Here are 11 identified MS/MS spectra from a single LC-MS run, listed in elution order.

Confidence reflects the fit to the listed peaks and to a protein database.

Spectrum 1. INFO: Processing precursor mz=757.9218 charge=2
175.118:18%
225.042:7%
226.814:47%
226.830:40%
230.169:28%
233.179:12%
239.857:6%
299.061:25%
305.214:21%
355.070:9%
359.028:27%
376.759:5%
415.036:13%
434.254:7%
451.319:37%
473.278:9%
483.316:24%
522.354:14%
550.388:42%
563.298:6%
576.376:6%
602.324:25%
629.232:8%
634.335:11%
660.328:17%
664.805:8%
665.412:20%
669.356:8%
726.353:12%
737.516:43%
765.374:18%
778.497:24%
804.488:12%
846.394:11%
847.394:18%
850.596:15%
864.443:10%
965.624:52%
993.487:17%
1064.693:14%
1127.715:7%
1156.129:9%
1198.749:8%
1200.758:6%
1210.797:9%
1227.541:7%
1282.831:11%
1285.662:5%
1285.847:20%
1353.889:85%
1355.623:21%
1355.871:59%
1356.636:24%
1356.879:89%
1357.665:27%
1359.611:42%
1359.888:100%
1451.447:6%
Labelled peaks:
451.319: y1
522.354: y2
434.254: b1
563.298: b2
634.335: b3
765.374: b4
864.443: b5
993.487: b6
305.214: intact tag
Suggested sequence: [TMTpro]-EEAMVEAK[TMTpro], 0.90
Mods: a TMTpro tag on the N-terminus and a TMTpro tag on K8
Bonds covered: 7 of 7
Precursor neutral mass: 1513.829 Da

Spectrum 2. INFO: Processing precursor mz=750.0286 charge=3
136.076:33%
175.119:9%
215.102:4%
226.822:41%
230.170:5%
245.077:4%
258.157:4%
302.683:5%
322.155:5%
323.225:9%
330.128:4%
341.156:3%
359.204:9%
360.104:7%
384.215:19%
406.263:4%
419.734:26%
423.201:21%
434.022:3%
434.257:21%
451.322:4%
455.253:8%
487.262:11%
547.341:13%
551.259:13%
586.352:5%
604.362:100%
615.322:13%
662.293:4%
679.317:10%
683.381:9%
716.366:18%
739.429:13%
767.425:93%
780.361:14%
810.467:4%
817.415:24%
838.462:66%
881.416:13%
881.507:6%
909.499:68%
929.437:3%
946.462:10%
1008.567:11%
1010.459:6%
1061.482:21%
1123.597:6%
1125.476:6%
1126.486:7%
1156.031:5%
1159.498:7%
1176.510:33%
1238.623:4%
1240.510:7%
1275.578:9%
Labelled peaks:
175.119: y1
322.155: y2
423.201: y3
551.259: y4
679.317: y5
780.361: y6
881.416: y7
1010.459: y8
1125.476: y9
1240.510: y10
434.257: b1
547.341: b2
604.362: b3
767.425: b4
838.462: b5
909.499: b6
1008.567: b7
1123.597: b8
1238.623: b9
258.157: y2-CH4SO
359.204: y3-CH4SO
487.262: y4-CH4SO
615.322: y5-CH4SO
662.293: y5-NH3
716.366: y6-CH4SO
817.415: y7-CH4SO
946.462: y8-CH4SO
1061.482: y9-CH4SO
1176.510: y10-CH4SO
1275.578: y11-CH4SO
586.352: b3-H2O
406.263: a1
739.429: a4
810.467: a5
881.507: a6
215.102: internal-VD
245.077: internal-DE
330.128: internal-VDD
360.104: internal-DDE
136.076: Imm-Y
1126.486: y9 isotope
Suggested sequence: [TMTpro]-ELGYAAVDDETTQQTM[Oxidation]R, 0.99
Mods: a TMTpro tag on the N-terminus and oxidation on M16
Bonds covered: 16 of 16
Precursor neutral mass: 2247.064 Da

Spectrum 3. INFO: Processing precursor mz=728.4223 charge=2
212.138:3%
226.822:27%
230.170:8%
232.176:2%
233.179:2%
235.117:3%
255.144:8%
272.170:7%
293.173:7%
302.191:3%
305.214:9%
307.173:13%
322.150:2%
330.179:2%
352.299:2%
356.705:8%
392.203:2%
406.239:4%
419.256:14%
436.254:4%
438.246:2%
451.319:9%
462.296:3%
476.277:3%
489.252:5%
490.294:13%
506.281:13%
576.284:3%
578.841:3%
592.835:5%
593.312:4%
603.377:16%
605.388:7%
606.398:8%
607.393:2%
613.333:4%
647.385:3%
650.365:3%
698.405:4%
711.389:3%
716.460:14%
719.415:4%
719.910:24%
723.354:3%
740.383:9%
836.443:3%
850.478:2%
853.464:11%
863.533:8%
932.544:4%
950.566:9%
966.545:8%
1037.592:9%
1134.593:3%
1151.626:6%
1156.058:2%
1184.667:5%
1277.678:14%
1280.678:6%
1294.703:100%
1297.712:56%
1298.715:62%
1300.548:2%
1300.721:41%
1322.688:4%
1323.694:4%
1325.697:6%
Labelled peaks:
272.170: y2
506.281: y4
593.312: y5
740.383: y6
853.464: y7
966.545: y8
1037.592: y9
419.256: b1
490.294: b2
603.377: b3
716.460: b4
863.533: b5
950.566: b6
1184.667: b8
592.835: b8++
255.144: y2-NH3
392.203: y3-NH3
489.252: y4-NH3
576.284: y5-NH3
723.354: y6-NH3
836.443: y7-NH3
932.544: b6-H2O
462.296: a2
719.415: precursor-H2O++
719.910: precursor-NH3++
322.150: internal-SPH
305.214: intact tag
Suggested sequence: [TMTpro]-NAIIFSPHPR, 0.99
Mods: a TMTpro tag on the N-terminus
Bonds covered: 7 of 9
Precursor neutral mass: 1454.830 Da

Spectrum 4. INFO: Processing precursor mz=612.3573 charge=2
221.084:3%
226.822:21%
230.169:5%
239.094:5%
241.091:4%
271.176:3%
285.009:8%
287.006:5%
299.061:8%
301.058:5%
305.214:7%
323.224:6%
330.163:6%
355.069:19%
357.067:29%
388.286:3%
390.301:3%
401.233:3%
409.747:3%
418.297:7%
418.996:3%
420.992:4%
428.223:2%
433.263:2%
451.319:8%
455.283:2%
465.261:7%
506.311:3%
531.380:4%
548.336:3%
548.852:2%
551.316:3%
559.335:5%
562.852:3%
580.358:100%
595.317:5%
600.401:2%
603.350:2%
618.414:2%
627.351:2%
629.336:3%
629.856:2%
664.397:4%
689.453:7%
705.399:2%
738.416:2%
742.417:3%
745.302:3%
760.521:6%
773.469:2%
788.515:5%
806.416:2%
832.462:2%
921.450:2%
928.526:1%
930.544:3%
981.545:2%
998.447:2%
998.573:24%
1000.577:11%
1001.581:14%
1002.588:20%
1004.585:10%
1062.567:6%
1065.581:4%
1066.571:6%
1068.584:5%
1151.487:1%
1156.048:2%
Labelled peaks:
806.416: y8
418.297: b1
531.380: b2
618.414: b3
689.453: b4
788.515: b5
629.336: y7-CH4SO
742.417: y8-CH4SO
600.401: b3-H2O
390.301: a1
760.521: a5
580.358: precursor-CH4SO++
603.350: precursor-H2O++
305.214: intact tag
Suggested sequence: [TMTpro]-LISAVM[Oxidation]GGR, 0.90
Mods: a TMTpro tag on the N-terminus and oxidation on M6
Bonds covered: 5 of 8
Precursor neutral mass: 1222.700 Da

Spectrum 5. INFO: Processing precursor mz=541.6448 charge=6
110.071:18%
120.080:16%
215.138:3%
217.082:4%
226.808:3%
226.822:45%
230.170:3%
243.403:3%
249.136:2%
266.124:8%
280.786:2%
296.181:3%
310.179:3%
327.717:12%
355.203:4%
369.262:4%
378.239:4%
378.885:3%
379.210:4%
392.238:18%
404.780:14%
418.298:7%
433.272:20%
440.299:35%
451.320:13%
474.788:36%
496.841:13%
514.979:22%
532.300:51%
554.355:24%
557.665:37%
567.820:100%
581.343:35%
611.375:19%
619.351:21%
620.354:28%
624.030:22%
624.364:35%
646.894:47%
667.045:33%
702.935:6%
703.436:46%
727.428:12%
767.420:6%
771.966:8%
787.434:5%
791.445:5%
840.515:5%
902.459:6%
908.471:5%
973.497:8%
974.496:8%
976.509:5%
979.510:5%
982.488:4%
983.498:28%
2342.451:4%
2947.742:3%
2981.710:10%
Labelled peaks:
451.320: y1
474.788: y5++
369.262: b1++
404.780: b2++
440.299: b3++
496.841: b4++
554.355: b5++
611.375: b6++
646.894: b7++
703.436: b8++
771.966: b9++
514.979: b9+++
557.665: b10+++
581.343: b11+++
624.030: b12+++
667.045: b13+++
266.124: internal-HQ
379.210: internal-IHQ
110.071: Imm-H
120.080: Imm-F
624.364: b12+++ isotope
Suggested sequence: [TMTpro]-K[TMTpro]AAIDNAIHQAQELANGFHRK[TMTpro], 0.99
Mods: a TMTpro tag on the N-terminus, a TMTpro tag on K1 and a TMTpro tag on K21
Bonds covered: 15 of 20
Precursor neutral mass: 3243.825 Da

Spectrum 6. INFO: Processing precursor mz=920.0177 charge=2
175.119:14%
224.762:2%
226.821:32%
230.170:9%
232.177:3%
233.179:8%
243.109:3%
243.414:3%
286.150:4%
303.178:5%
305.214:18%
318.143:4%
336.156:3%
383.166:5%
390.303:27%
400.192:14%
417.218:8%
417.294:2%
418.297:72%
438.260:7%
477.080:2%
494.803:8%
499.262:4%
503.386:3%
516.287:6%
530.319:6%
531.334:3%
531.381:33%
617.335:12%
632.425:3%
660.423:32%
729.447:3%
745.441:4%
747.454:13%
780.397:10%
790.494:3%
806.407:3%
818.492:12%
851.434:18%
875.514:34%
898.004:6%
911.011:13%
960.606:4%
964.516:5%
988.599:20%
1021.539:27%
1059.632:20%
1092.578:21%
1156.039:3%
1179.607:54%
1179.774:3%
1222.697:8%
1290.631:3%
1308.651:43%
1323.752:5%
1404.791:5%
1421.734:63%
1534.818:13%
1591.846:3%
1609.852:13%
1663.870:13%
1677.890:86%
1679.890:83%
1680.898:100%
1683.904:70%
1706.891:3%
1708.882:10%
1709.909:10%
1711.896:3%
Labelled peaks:
175.119: y1
303.178: y2
417.218: y3
516.287: y4
617.335: y5
780.397: y6
851.434: y7
964.516: y8
1021.539: y9
1092.578: y10
1179.607: y11
1308.651: y12
1421.734: y13
418.297: b1
531.381: b2
660.423: b3
747.454: b4
818.492: b5
875.514: b6
988.599: b7
1059.632: b8
1222.697: b9
1323.752: b10
286.150: y2-NH3
400.192: y3-NH3
499.262: y4-NH3
1290.631: y12-H2O
729.447: b4-H2O
1404.791: b11-H2O
390.303: a1
503.386: a2
632.425: a3
790.494: a5
960.606: a7
911.011: precursor-H2O++
243.109: internal-NQ
318.143: internal-AYT-H2O
336.156: internal-AYT
305.214: intact tag
Suggested sequence: [TMTpro]-LLESAGIAYTVNQR, 0.99
Mods: a TMTpro tag on the N-terminus
Bonds covered: 13 of 13
Precursor neutral mass: 1838.021 Da

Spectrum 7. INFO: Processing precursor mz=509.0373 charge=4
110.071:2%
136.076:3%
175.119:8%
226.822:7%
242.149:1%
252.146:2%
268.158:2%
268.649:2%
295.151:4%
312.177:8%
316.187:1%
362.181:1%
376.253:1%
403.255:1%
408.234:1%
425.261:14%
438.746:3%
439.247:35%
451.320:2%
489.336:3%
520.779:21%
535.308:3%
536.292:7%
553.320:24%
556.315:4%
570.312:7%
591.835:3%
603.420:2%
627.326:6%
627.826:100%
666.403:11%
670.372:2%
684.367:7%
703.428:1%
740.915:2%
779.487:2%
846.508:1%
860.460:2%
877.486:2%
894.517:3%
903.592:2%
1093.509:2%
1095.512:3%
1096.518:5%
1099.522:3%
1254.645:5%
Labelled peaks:
175.119: y1
312.177: y2
425.261: y3
553.320: y4
666.403: y5
779.487: y6
894.517: y7
877.486: b5
439.247: b5++
520.779: b6++
570.312: b7++
1254.645: b8
627.826: b8++
684.367: b9++
740.915: b10++
295.151: y2-NH3
408.234: y3-NH3
535.308: y4-H2O
536.292: y4-NH3
268.649: y4-NH3++
860.460: b5-NH3
603.420: a3
242.149: internal-LQ
110.071: Imm-H
136.076: Imm-Y
Suggested sequence: [TMTpro]-RLGMDYVDILQIHR, 0.99
Mods: a TMTpro tag on the N-terminus
Bonds covered: 9 of 13
Precursor neutral mass: 2032.120 Da

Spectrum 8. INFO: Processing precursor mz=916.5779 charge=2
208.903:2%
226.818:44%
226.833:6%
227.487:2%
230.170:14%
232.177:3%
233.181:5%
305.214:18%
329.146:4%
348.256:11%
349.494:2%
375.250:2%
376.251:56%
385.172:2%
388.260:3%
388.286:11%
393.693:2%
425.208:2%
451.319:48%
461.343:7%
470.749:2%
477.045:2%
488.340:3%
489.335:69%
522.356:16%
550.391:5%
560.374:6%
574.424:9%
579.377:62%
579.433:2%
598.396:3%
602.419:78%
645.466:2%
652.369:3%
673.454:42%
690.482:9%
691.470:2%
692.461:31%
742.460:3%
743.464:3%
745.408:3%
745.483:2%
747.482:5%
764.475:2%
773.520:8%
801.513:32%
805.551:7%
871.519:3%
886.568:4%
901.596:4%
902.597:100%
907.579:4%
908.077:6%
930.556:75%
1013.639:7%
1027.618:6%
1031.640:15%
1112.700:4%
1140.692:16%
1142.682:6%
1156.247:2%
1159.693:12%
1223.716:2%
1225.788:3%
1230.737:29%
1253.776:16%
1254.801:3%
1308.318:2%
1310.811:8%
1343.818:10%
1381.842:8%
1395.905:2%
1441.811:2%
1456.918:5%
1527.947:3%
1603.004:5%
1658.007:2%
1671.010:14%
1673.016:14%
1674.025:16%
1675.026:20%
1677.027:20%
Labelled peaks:
451.319: y1
522.356: y2
579.377: y3
692.461: y4
805.551: y5
902.597: y6
1031.640: y7
1159.693: y8
1230.737: y9
1343.818: y10
376.251: b1
489.335: b2
602.419: b3
673.454: b4
801.513: b5
930.556: b6
1027.618: b7
1140.692: b8
1253.776: b9
1381.842: b11
1142.682: y8-NH3
348.256: a1
461.343: a2
574.424: a3
773.520: a5
1112.700: a8
1225.788: a9
907.579: precursor-H2O++
329.146: internal-AQE
305.214: intact tag
908.077: precursor-H2O++ isotope
Suggested sequence: [TMTpro]-ALIAQEPLLGAK[TMTpro], 0.99
Mods: a TMTpro tag on the N-terminus and a TMTpro tag on K12
Bonds covered: 11 of 11
Precursor neutral mass: 1831.141 Da

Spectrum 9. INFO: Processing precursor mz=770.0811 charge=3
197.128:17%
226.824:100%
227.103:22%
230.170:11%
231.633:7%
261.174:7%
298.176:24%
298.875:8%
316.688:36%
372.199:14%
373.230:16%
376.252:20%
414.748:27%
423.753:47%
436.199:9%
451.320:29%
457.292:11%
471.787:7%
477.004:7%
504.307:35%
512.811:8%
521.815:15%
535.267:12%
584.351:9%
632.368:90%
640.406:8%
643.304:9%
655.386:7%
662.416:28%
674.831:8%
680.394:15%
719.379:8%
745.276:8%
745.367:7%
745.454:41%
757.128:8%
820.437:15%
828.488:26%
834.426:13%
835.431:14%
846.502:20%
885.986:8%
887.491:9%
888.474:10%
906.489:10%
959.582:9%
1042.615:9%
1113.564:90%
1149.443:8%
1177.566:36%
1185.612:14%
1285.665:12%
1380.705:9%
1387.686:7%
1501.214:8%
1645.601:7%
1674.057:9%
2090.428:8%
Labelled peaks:
436.199: y4
535.267: y5
719.379: y7
820.437: y8
1177.566: y11
376.252: b1
504.307: b2
632.368: b3
745.454: b4
846.502: b5
959.582: b6
372.199: y4-CH4SO
584.351: y6-CH4SO
655.386: y7-CH4SO
1285.665: y13-CH4SO
828.488: b5-H2O
1042.615: b7-H2O
Suggested sequence: [TMTpro]-AQQLTLTAPEMTALVGGM[Oxidation]R, 0.99
Mods: a TMTpro tag on the N-terminus and oxidation on M18
Bonds covered: 11 of 18
Precursor neutral mass: 2307.221 Da

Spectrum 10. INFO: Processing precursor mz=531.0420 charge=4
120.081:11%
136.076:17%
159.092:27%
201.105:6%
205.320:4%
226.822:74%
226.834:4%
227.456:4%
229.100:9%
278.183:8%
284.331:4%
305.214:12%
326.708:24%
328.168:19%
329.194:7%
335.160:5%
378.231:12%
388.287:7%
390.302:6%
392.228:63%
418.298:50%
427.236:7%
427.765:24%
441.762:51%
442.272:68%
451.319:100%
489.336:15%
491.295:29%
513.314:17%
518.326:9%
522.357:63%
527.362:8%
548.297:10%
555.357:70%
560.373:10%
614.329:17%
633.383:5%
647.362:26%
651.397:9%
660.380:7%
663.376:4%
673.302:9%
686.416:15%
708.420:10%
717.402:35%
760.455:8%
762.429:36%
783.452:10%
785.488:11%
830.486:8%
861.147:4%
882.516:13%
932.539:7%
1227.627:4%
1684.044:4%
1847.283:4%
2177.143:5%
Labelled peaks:
451.319: y1
522.357: y2
651.397: y3
708.420: y4
442.272: b1
555.357: b2
278.183: b2++
326.708: b3++
783.452: b4
392.228: b4++
882.516: b5
441.762: b5++
491.295: b6++
614.329: b8++
633.383: y3-H2O
527.362: a2
201.105: internal-PM-CO
229.100: internal-PM
328.168: internal-PMV
427.236: internal-PMVV
673.302: internal-PMVVMD
159.092: Imm-W
305.214: intact tag
Suggested sequence: [TMTpro]-HIPMVVMDWGEAK[TMTpro], 0.99
Mods: a TMTpro tag on the N-terminus and a TMTpro tag on K13
Bonds covered: 11 of 12
Precursor neutral mass: 2120.139 Da

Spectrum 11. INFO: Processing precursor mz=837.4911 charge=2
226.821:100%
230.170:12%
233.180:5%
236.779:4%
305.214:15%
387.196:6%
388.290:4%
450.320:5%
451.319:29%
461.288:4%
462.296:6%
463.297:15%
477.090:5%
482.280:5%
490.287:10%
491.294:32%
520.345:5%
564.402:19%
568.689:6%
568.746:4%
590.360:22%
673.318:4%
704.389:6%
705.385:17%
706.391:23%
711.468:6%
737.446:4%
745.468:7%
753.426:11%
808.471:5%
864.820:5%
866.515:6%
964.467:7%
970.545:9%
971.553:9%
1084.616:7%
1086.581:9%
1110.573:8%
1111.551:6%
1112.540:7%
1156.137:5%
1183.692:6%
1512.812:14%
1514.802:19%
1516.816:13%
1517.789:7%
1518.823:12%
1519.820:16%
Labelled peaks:
451.319: y1
564.402: y2
808.471: y4
461.288: y5++
1084.616: y6
1183.692: y7
491.294: b1
590.360: b2
753.426: b3
866.515: b4
1110.573: b6
463.297: a1
305.214: intact tag
Suggested sequence: [TMTpro]-WVYLEDLK[TMTpro], 0.99
Mods: a TMTpro tag on the N-terminus and a TMTpro tag on K8
Bonds covered: 6 of 7
Precursor neutral mass: 1672.968 Da
Probable co-eluting peptide: [TMTpro]-WVDMEFIK[TMTpro], charge 2, m/z 838.47; its peaks: b3 705.385, y3 711.468, y5 971.553, y6 1086.581, b6 1112.540

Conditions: Protease: trypsin. MS used: Orbitrap Fusion Lumos.